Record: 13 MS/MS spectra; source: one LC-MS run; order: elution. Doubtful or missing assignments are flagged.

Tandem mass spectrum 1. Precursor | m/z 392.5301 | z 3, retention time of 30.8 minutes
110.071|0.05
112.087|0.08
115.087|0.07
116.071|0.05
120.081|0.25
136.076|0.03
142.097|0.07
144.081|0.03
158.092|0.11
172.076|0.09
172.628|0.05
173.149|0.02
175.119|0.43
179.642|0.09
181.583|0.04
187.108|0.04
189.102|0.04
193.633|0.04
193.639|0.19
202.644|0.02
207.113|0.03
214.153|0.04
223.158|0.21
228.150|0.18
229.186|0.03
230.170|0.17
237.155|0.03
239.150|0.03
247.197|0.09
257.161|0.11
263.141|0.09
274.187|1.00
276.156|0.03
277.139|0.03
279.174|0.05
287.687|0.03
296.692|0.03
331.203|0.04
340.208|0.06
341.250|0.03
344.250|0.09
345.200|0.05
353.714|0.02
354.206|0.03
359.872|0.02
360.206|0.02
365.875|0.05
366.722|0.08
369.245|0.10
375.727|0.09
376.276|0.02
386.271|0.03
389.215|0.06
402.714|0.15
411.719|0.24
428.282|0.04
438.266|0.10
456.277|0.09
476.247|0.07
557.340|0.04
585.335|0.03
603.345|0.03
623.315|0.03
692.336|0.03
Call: (+229.16)-RS(+79.97)FSDVR
Posterior probability: 95%
Calculated mass: 1174.5699 Da
Cleavages seen: 6 of 6
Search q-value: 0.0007
Protein: Uncharacterized protein (PF3D7_1464500, Q8IKJ2)
Protein positions: 1475-1481
Neutral mass: 1174.568 Da
Fragment assignments:
| m/z | ion |
|---|---|
| 175.119 | y1 |
| 274.187 | y2 |
| 389.215 | y3 |
| 476.247 | y4 |
| 623.315 | y5 |
| 386.271 | b1 |
| 193.639 | b1²⁺ |
| 277.139 | b2²⁺ |
| 158.092 | y1-NH3 |
| 257.161 | y2-NH3 |
| 692.336 | y6-H3PO4 |
| 228.150 | b2-H3PO4²⁺ |
| 345.200 | b4-H3PO4²⁺ |
| 402.714 | b5-H3PO4²⁺ |
| 359.872 | p-H3PO4³⁺ |
| 112.087 | R-NH3 immonium |
| 120.081 | F immonium |
| 230.170 | cleaved tag |
| 360.206 | p-H3PO4³⁺ M+1 |

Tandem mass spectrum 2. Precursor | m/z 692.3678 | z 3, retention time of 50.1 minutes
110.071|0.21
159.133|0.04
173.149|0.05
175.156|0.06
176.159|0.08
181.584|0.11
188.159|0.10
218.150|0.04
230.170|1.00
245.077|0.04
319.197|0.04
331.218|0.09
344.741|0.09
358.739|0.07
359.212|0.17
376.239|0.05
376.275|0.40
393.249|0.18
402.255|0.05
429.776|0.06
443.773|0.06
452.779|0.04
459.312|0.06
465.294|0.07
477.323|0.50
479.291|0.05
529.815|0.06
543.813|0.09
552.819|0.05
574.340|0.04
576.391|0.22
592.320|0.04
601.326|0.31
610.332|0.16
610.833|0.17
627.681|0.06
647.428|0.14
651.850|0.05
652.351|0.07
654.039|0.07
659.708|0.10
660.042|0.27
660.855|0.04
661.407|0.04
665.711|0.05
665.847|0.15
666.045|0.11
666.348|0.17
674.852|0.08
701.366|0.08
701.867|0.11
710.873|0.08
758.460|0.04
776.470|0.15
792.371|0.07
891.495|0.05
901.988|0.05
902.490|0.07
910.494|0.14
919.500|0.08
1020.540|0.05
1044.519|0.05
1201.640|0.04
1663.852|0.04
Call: (+229.16)-EK(+229.16)S(+79.97)TAEDEAVTK(+229.16)
Posterior probability: 75%
Next best: (+229.16)-EK(+229.16)ST(+79.97)AEDEAVTK(+229.16) 20%
Protein: V-type proton ATPase subunit G, putative (PF3D7_1323200, Q8IE84)
Protein positions: 64-75
Neutral mass: 2074.082 Da
Fragment assignments (first sequence):
| m/z | ion |
|---|---|
| 376.275 | y1 |
| 477.323 | y2 |
| 576.391 | y3 |
| 647.428 | y4 |
| 776.470 | y5 |
| 891.495 | y6 |
| 1020.540 | y7 |
| 359.212 | b1 |
| 358.739 | b2²⁺ |
| 459.312 | y2-H2O |
| 758.460 | y5-H2O |
| 393.249 | b3-H3PO4²⁺ |
| 443.773 | b4-H3PO4²⁺ |
| 479.291 | b5-H3PO4²⁺ |
| 543.813 | b6-H3PO4²⁺ |
| 1201.640 | b7-H3PO4 |
| 601.326 | b7-H3PO4²⁺ |
| 665.847 | b8-H3PO4²⁺ |
| 701.366 | b9-H3PO4²⁺ |
| 331.218 | a1 |
| 659.708 | p-H3PO4³⁺ |
| 245.077 | int. ED |
| 230.170 | cleaved tag |
| 666.348 | b8-H3PO4²⁺ M+1 |
| 701.867 | b9-H3PO4²⁺ M+1 |

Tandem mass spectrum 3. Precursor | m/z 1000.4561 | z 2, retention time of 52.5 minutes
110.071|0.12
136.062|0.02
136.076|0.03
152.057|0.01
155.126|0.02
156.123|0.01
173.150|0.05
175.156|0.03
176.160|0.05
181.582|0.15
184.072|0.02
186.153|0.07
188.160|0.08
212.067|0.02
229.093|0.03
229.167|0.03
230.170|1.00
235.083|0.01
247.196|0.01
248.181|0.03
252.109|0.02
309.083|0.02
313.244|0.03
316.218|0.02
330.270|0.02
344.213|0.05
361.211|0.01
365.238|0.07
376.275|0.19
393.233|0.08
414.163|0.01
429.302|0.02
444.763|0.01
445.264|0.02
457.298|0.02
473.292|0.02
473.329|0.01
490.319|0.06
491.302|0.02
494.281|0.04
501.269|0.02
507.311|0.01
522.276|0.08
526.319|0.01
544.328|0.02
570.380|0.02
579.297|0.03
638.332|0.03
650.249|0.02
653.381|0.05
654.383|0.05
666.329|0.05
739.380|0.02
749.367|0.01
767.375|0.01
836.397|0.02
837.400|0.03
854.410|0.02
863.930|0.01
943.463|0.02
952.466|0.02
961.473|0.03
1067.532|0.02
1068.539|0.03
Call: (+229.16)-YEGSTSPS(+79.97)NDYNK(+229.16)
Posterior probability: 65%
Next best: (+229.16)-YEGSTS(+79.97)PSNDYNK(+229.16) 30%
Protein: Protein kinase 1 (PF3D7_0821100, C0H4W5)
Protein positions: 544-556
Neutral mass: 1998.898 Da
Fragment assignments (first sequence):
| m/z | ion |
|---|---|
| 376.275 | y1 |
| 490.319 | y2 |
| 653.381 | y3 |
| 393.233 | b1 |
| 522.276 | b2 |
| 579.297 | b3 |
| 666.329 | b4 |
| 767.375 | b5 |
| 854.410 | b6 |
| 473.292 | y2-NH3 |
| 749.367 | b5-H2O |
| 836.397 | b6-H2O |
| 365.238 | a1 |
| 494.281 | a2 |
| 638.332 | a4 |
| 739.380 | a5 |
| 136.076 | Y immonium |
| 230.170 | cleaved tag |

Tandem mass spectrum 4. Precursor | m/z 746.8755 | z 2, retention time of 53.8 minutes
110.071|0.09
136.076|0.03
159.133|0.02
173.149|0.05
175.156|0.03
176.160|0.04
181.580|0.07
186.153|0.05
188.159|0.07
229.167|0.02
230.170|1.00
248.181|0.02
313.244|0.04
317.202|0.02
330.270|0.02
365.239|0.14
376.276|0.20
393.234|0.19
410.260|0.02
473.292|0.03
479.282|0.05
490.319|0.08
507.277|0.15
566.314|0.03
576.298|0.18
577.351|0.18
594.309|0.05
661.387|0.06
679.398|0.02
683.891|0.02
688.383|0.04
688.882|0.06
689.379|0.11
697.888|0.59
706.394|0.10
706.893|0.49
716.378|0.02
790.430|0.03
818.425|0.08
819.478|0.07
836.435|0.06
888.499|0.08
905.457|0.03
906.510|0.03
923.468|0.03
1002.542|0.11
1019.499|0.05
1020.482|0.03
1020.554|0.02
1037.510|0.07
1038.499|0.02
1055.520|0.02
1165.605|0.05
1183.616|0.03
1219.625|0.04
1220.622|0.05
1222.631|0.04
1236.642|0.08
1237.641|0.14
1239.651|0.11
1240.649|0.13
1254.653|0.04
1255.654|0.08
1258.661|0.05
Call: (+229.16)-YNS(+79.97)LESNK(+229.16)
Posterior probability: 99%
Calculated mass: 1491.7376 Da
Cleavages seen: 7 of 7
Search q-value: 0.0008
Protein: Protein PF3D7_1417600 (PF14_0175, Q8ILR9)
Protein positions: 2994-3001
Neutral mass: 1491.736 Da
Fragment assignments:
| m/z | ion |
|---|---|
| 376.276 | y1 |
| 490.319 | y2 |
| 577.351 | y3 |
| 706.394 | y4 |
| 819.478 | y5 |
| 393.234 | b1 |
| 507.277 | b2 |
| 473.292 | y2-NH3 |
| 688.383 | y4-H2O |
| 888.499 | y6-H3PO4 |
| 1002.542 | y7-H3PO4 |
| 576.298 | b3-H3PO4 |
| 689.379 | b4-H3PO4 |
| 818.425 | b5-H3PO4 |
| 905.457 | b6-H3PO4 |
| 1019.499 | b7-H3PO4 |
| 365.239 | a1 |
| 479.282 | a2 |
| 697.888 | p-H3PO4²⁺ |
| 136.076 | Y immonium |
| 230.170 | cleaved tag |

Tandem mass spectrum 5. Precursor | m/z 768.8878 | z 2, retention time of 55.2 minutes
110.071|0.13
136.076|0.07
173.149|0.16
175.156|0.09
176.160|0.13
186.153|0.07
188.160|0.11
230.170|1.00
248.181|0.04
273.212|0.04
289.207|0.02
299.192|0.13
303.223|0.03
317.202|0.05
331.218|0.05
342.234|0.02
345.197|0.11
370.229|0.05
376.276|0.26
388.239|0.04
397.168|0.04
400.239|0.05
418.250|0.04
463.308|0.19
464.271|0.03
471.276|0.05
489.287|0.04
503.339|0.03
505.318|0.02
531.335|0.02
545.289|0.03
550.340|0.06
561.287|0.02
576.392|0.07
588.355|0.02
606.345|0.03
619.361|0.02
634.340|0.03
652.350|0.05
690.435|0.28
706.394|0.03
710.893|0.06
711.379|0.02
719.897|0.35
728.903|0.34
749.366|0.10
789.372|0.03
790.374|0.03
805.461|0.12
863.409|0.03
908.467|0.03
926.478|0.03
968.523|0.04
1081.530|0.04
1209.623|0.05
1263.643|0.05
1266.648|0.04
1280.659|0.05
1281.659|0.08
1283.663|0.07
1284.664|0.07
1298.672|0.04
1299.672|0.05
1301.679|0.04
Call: (+229.16)-TSIGY(+79.97)SNEK(+229.16)
Posterior probability: 60%
Next best: (+229.16)-TSIGYS(+79.97)NEK(+229.16) 40%
Protein: Prolyl 4-hydroxylase subunit alpha, putative (PF3D7_0829400, C0H4Z0)
Protein positions: 139-147
Neutral mass: 1535.761 Da
Fragment assignments (first sequence):
| m/z | ion |
|---|---|
| 376.276 | y1 |
| 505.318 | y2 |
| 619.361 | y3 |
| 706.394 | y4 |
| 331.218 | b1 |
| 418.250 | b2 |
| 531.335 | b3 |
| 588.355 | b4 |
| 400.239 | b2-H2O |
| 303.223 | a1 |
| 503.339 | a3 |
| 719.897 | p-H3PO4²⁺ |
| 136.076 | Y immonium |
| 230.170 | cleaved tag |

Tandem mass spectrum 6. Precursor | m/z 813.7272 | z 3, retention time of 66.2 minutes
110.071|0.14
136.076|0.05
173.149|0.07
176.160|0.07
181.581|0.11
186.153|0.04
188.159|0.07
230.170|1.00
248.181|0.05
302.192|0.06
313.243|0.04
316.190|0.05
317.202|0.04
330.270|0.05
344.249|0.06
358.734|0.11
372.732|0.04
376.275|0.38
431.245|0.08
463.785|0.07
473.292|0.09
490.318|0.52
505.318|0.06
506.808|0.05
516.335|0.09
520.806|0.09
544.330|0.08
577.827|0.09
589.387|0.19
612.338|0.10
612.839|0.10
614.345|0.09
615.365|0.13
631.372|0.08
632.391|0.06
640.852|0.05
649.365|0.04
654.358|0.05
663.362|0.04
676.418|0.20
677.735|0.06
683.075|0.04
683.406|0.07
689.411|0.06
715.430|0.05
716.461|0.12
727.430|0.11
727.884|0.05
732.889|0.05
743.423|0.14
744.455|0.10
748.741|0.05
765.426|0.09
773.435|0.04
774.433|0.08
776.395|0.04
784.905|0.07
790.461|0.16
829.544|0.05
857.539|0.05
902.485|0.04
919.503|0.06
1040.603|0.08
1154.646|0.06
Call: (+229.16)-RASSILS(+79.97)NNS(+79.97)TENSVNK(+229.16)
Posterior probability: 65%
Next best: (+229.16)-RASSILS(+79.97)NNST(+79.97)ENSVNK(+229.16) 30%
Protein: Uncharacterized protein (PF3D7_1462400, Q8IKL0)
Protein positions: 2953-2969
Neutral mass: 2438.160 Da
Fragment assignments (first sequence):
| m/z | ion |
|---|---|
| 376.275 | y1 |
| 490.318 | y2 |
| 589.387 | y3 |
| 676.418 | y4 |
| 790.461 | y5 |
| 919.503 | y6 |
| 631.372 | b4 |
| 316.190 | b4²⁺ |
| 744.455 | b5 |
| 372.732 | b5²⁺ |
| 857.539 | b6 |
| 473.292 | y2-NH3 |
| 773.435 | y5-NH3 |
| 902.485 | y6-NH3 |
| 614.345 | b4-NH3 |
| 727.430 | b5-NH3 |
| 463.785 | b7-H3PO4²⁺ |
| 1040.603 | b8-H3PO4 |
| 520.806 | b8-H3PO4²⁺ |
| 1154.646 | b9-H3PO4 |
| 577.827 | b9-H3PO4²⁺ |
| 716.461 | a5 |
| 829.544 | a6 |
| 230.170 | cleaved tag |

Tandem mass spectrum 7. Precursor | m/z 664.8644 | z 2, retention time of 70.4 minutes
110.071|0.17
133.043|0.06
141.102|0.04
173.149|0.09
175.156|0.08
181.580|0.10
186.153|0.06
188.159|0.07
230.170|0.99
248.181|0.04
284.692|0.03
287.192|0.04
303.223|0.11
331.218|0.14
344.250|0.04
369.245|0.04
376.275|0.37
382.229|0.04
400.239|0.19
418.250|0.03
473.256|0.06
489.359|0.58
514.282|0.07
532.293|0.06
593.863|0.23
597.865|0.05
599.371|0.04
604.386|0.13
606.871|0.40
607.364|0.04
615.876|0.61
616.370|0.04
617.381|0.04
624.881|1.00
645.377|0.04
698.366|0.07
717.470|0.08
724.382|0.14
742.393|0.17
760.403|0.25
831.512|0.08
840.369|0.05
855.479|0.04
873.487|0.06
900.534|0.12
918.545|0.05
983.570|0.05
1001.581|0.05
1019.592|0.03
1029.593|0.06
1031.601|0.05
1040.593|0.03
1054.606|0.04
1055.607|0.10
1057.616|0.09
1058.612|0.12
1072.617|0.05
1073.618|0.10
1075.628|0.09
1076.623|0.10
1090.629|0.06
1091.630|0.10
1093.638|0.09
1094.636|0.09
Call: (+229.16)-TS(+79.97)NLDIK(+229.16)
Posterior probability: 98%
Calculated mass: 1327.7154 Da
Cleavages seen: 6 of 6
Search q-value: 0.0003
Protein: Uncharacterized protein (PF3D7_1003000, Q8IK06)
Protein positions: 896-902
Neutral mass: 1327.714 Da
Fragment assignments:
| m/z | ion |
|---|---|
| 376.275 | y1 |
| 489.359 | y2 |
| 604.386 | y3 |
| 717.470 | y4 |
| 831.512 | y5 |
| 331.218 | b1 |
| 840.369 | b5 |
| 900.534 | y6-H3PO4 |
| 400.239 | b2-H3PO4 |
| 514.282 | b3-H3PO4 |
| 742.393 | b5-H3PO4 |
| 855.479 | b6-H3PO4 |
| 303.223 | a1 |
| 615.876 | p-H3PO4²⁺ |
| 230.170 | cleaved tag |

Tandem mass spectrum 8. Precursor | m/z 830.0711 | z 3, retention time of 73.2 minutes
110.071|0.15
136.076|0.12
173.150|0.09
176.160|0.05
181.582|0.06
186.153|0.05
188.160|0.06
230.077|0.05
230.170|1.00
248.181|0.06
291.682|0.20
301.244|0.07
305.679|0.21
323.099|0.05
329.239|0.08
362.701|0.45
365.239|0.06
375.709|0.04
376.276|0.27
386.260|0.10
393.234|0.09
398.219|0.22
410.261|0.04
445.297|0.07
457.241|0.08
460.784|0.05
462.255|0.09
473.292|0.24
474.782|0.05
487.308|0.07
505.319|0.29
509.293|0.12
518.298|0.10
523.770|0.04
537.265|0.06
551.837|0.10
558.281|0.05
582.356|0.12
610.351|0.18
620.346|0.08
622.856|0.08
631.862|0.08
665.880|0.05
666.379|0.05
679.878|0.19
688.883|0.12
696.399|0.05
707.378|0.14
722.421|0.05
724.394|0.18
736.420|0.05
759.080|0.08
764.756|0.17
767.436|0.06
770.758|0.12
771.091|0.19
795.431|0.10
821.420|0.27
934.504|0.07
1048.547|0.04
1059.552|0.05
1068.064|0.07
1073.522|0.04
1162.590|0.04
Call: (+229.16)-YS(+79.97)K(+229.16)ES(+79.97)INNINSDEK(+229.16)
Posterior probability: 99%
Calculated mass: 2487.1904 Da
Cleavages seen: 10 of 13
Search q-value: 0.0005
Protein: Oocyst rupture protein 1, putative (PF3D7_1146600, Q8IHQ2)
Protein positions: 530-543
Neutral mass: 2487.191 Da
Fragment assignments:
| m/z | ion |
|---|---|
| 376.276 | y1 |
| 505.319 | y2 |
| 620.346 | y3 |
| 707.378 | y4 |
| 821.420 | y5 |
| 934.504 | y6 |
| 1048.547 | y7 |
| 1162.590 | y8 |
| 393.234 | b1 |
| 523.770 | b4²⁺ |
| 487.308 | y2-H2O |
| 462.255 | b2-H3PO4 |
| 410.261 | b3-H3PO4²⁺ |
| 474.782 | b4-H3PO4²⁺ |
| 558.281 | b5-H3PO4²⁺ |
| 365.239 | a1 |
| 136.076 | Y immonium |
| 230.170 | cleaved tag |

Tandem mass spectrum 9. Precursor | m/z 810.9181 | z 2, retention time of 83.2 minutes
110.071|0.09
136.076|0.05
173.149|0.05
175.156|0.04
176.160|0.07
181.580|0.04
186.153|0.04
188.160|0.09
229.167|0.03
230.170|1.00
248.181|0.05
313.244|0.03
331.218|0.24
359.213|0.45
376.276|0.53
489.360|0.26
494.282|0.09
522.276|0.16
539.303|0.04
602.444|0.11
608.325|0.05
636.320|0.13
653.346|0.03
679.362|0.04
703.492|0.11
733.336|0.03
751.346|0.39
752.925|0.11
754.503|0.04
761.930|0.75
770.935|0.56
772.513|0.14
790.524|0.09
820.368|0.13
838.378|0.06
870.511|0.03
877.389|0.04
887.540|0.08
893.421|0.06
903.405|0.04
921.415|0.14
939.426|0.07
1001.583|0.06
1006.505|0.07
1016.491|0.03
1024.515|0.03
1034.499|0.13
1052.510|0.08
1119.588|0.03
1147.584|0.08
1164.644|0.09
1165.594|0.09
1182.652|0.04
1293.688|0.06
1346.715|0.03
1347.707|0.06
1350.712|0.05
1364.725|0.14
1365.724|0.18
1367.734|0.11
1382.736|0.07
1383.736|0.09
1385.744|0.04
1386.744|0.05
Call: (+229.16)-EYNDS(+79.97)TLLK(+229.16)
Posterior probability: 55%
Next best: (+229.16)-EYNDST(+79.97)LLK(+229.16) 40%
Protein: Uncharacterized protein (PF3D7_0813100, Q8IAW6)
Protein positions: 393-401
Neutral mass: 1619.822 Da
Fragment assignments (first sequence):
| m/z | ion |
|---|---|
| 376.276 | y1 |
| 489.360 | y2 |
| 602.444 | y3 |
| 703.492 | y4 |
| 359.213 | b1 |
| 522.276 | b2 |
| 636.320 | b3 |
| 751.346 | b4 |
| 772.513 | y5-H3PO4 |
| 887.540 | y6-H3PO4 |
| 1001.583 | y7-H3PO4 |
| 1164.644 | y8-H3PO4 |
| 733.336 | b4-H2O |
| 820.368 | b5-H3PO4 |
| 921.415 | b6-H3PO4 |
| 1034.499 | b7-H3PO4 |
| 1147.584 | b8-H3PO4 |
| 331.218 | a1 |
| 494.282 | a2 |
| 608.325 | a3 |
| 761.930 | p-H3PO4²⁺ |
| 136.076 | Y immonium |
| 230.170 | cleaved tag |

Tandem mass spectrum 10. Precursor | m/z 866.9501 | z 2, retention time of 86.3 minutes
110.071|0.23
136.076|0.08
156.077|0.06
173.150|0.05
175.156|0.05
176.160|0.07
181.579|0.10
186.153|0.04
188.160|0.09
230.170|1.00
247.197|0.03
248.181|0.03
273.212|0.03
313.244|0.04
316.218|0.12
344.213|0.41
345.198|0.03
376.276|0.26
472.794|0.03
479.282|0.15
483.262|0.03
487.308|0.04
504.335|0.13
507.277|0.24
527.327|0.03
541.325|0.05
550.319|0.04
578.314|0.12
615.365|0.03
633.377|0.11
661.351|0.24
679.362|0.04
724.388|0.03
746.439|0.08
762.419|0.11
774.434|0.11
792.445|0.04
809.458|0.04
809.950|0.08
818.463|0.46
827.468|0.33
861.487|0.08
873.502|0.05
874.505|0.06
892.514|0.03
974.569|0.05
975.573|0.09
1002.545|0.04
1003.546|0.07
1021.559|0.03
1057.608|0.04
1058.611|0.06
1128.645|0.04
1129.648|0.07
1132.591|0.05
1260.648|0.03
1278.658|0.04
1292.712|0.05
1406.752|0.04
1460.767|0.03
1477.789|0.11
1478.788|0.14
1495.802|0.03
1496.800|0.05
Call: (+229.16)-NYAT(+79.97)LVEEQK(+229.16)
Posterior probability: 99%
Calculated mass: 1731.8850 Da
Cleavages seen: 9 of 9
Protein: Rhomboid-like protease (PF3D7_1411200, Q8ILY3)
Protein positions: 404-413
Neutral mass: 1731.886 Da
Fragment assignments:
| m/z | ion |
|---|---|
| 376.276 | y1 |
| 504.335 | y2 |
| 633.377 | y3 |
| 762.419 | y4 |
| 861.487 | y5 |
| 974.569 | y6 |
| 344.213 | b1 |
| 507.277 | b2 |
| 578.314 | b3 |
| 487.308 | y2-NH3 |
| 615.365 | y3-H2O |
| 1057.608 | y7-H3PO4 |
| 1128.645 | y8-H3PO4 |
| 661.351 | b4-H3PO4 |
| 774.434 | b5-H3PO4 |
| 873.502 | b6-H3PO4 |
| 1002.545 | b7-H3PO4 |
| 316.218 | a1 |
| 479.282 | a2 |
| 550.319 | a3 |
| 136.076 | Y immonium |
| 230.170 | cleaved tag |
| 874.505 | b6-H3PO4 M+1 |

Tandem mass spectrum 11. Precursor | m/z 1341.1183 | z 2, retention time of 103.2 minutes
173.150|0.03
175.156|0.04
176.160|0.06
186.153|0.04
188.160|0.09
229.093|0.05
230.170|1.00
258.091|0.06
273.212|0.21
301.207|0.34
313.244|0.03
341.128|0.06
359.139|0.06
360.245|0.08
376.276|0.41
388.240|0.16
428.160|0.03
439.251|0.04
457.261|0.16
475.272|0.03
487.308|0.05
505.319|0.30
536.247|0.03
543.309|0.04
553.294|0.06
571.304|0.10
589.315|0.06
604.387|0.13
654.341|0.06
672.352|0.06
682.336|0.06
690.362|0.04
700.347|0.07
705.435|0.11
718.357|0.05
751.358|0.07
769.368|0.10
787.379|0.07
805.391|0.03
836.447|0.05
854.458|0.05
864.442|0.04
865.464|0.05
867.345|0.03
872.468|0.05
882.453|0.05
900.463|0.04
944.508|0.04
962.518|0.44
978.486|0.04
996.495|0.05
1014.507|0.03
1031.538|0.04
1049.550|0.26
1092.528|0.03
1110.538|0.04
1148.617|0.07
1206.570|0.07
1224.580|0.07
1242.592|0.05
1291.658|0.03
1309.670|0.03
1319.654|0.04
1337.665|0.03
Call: (+229.16)-ASSNES(+79.97)LNNNLVS(+79.97)PC(+57.02)TVEK(+229.16)
Posterior probability: 98%
Calculated mass: 2680.2222 Da
Cleavages seen: 11 of 18
Protein: Tyrosine kinase-like protein, putative (PF3D7_0623800, C6KT74)
Protein positions: 1797-1815
Neutral mass: 2680.222 Da
Fragment assignments:
| m/z | ion |
|---|---|
| 376.276 | y1 |
| 505.319 | y2 |
| 604.387 | y3 |
| 705.435 | y4 |
| 865.464 | y5 |
| 962.518 | y6 |
| 301.207 | b1 |
| 388.240 | b2 |
| 475.272 | b3 |
| 589.315 | b4 |
| 718.357 | b5 |
| 487.308 | y2-H2O |
| 944.508 | y6-H2O |
| 1031.538 | y7-H3PO4 |
| 457.261 | b3-H2O |
| 571.304 | b4-H2O |
| 700.347 | b5-H2O |
| 787.379 | b6-H3PO4 |
| 867.345 | b6-H2O |
| 900.463 | b7-H3PO4 |
| 1014.507 | b8-H3PO4 |
| 1242.592 | b10-H3PO4 |
| 273.212 | a1 |
| 360.245 | a2 |
| 690.362 | a5 |
| 229.093 | int. NN |
| 258.091 | int. PC(+57.02) |
| 341.128 | int. PC(+57.02)T-H2O |
| 359.139 | int. PC(+57.02)T |
| 230.170 | cleaved tag |

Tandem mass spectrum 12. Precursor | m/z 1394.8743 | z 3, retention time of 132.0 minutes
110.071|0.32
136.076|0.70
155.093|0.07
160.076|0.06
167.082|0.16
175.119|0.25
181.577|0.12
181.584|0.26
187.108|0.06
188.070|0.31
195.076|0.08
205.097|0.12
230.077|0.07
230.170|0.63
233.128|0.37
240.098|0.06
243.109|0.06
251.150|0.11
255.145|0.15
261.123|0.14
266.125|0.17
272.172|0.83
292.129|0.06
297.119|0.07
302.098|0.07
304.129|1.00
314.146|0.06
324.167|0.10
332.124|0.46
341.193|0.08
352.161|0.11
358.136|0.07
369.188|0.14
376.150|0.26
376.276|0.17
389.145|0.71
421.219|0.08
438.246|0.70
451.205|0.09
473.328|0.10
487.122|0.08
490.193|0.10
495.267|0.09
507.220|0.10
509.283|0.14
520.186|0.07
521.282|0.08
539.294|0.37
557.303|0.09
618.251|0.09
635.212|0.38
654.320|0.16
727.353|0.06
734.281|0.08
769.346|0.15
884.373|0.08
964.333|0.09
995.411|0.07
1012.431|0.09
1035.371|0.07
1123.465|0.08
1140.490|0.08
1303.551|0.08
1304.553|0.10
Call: (+42.01)-GS(+79.97)YGMDVDDAYLHQGQYAAPYDNQYQQDDDTPS(+79.97)PR
Posterior probability: 99%
Calculated mass: 4181.5936 Da
Cleavages seen: 3 of 34
Protein: Glideosome associated protein with multiple membrane spans 2 (PF3D7_0423500, Q8IFN1)
Protein positions: 2-36
Neutral mass: 4181.601 Da
Fragment assignments:
| m/z | ion |
|---|---|
| 175.119 | y1 |
| 272.172 | y2 |
| 487.122 | b4 |
| 255.145 | y2-NH3 |
| 341.193 | y3-H3PO4 |
| 438.246 | y4-H3PO4 |
| 539.294 | y5-H3PO4 |
| 654.320 | y6-H3PO4 |
| 769.346 | y7-H3PO4 |
| 884.373 | y8-H3PO4 |
| 1012.431 | y9-H3PO4 |
| 1140.490 | y10-H3PO4 |
| 1303.551 | y11-H3PO4 |
| 332.124 | b3-H3PO4 |
| 389.145 | b4-H3PO4 |
| 520.186 | b5-H3PO4 |
| 635.212 | b6-H3PO4 |
| 734.281 | b7-H3PO4 |
| 964.333 | b9-H3PO4 |
| 1035.371 | b10-H3PO4 |
| 230.077 | int. DN |
| 233.128 | int. PY-CO |
| 243.109 | int. NQ |
| 251.150 | int. LH |
| 261.123 | int. PY |
| 266.125 | int. HQ |
| 292.129 | int. QY |
| 302.098 | int. DDA |
| 314.146 | int. QGQ |
| 358.136 | int. DNQ |
| 376.150 | int. PYD |
| 451.205 | int. HQGQ |
| 490.193 | int. PYDN |
| 618.251 | int. PYDNQ |
| 110.071 | H immonium |
| 136.076 | Y immonium |
| 1304.553 | y11-H3PO4 M+1 |

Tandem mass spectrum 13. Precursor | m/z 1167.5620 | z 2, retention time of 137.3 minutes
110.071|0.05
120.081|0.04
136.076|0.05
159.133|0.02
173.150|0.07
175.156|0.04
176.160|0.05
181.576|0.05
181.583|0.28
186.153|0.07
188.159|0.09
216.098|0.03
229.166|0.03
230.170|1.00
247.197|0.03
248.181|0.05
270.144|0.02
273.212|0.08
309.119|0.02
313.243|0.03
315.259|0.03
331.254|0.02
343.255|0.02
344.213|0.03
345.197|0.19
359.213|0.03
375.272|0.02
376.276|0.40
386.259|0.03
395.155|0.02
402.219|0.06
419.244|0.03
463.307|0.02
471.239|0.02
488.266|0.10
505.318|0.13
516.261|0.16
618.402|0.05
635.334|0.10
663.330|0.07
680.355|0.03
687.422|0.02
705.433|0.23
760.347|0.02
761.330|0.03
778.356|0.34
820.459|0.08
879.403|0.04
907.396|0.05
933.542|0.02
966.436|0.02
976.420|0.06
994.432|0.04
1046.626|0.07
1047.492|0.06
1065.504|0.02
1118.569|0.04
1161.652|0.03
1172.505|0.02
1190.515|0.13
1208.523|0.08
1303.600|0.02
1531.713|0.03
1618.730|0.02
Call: (+229.16)-DGNFDES(+79.97)VDLLDSLEK(+229.16)
Posterior probability: 99%
Calculated mass: 2333.1081 Da
Cleavages seen: 14 of 15
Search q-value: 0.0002
Protein: DNA-directed RNA polymerase subunit (PF3D7_0509400, Q8I410)
Protein positions: 190-205
Neutral mass: 2333.109 Da
Fragment assignments:
| m/z | ion |
|---|---|
| 376.276 | y1 |
| 505.318 | y2 |
| 618.402 | y3 |
| 705.433 | y4 |
| 820.459 | y5 |
| 933.542 | y6 |
| 1046.626 | y7 |
| 1161.652 | y8 |
| 345.197 | b1 |
| 402.219 | b2 |
| 516.261 | b3 |
| 663.330 | b4 |
| 778.356 | b5 |
| 907.396 | b6 |
| 687.422 | y4-H2O |
| 760.347 | b5-H2O |
| 761.330 | b5-NH3 |
| 976.420 | b7-H3PO4 |
| 1190.515 | b9-H3PO4 |
| 1303.600 | b10-H3PO4 |
| 1531.713 | b12-H3PO4 |
| 1618.730 | b13-H3PO4 |
| 488.266 | a3 |
| 635.334 | a4 |
| 879.403 | a6 |
| 1118.569 | p-H3PO4²⁺ |
| 120.081 | F immonium |
| 230.170 | cleaved tag |

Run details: Sampled organism(s): Plasmodium falciparum 3D7. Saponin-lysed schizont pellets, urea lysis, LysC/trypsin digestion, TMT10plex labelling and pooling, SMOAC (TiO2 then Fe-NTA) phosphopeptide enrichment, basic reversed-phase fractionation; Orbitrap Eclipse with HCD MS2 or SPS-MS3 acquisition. Conditions of this sample: strain: 3D7 DiCre PP7-HA:loxP; material: schizonts (saponin-lysed parasite pellet); medium: RPMI 1640 with Albumax II in human erythrocytes; extract: SMOAC phosphopeptide enrichment, basic reversed-phase fractionation; tmt channels: vehicle (DMSO) vs rapamycin-induced PP7 disruption, 5 each; fraction: fraction 4. Digested with trypsin. Acquisition: HCD on Orbitrap Eclipse.